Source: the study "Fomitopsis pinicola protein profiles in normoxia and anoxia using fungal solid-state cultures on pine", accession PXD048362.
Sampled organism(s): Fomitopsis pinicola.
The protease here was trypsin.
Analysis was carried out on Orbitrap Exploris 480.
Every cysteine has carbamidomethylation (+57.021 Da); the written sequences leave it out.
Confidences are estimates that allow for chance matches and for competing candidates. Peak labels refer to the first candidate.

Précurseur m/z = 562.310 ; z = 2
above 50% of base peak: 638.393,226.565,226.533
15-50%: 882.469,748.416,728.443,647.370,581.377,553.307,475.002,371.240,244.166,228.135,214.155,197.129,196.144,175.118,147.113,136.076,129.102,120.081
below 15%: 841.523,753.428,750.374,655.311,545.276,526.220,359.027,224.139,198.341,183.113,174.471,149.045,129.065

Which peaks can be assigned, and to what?
mz,ion
175.118,y1
214.155,a2
224.139,b2-H2O
371.240,y3
526.220,b5-NH3
553.307,p-H2O 2+
581.377,y5
638.393,y6
753.428,y7
882.469,y8

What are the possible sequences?
QIEDGPLPVR
Confidence in the match: 0.99

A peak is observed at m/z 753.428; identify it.
m/z 753.428 represents y7, namely the last 7 residues (DGPLPVR), charge 1+.

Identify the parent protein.
Poly(A) polymerase (FOMPIDRAFT_1024493, S8E5W4, Fomitopsis schrenkii), residues 277 to 286.

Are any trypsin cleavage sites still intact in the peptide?
Zero missed sites.

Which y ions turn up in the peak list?
y1, y3, y5, y6, y7 and y8.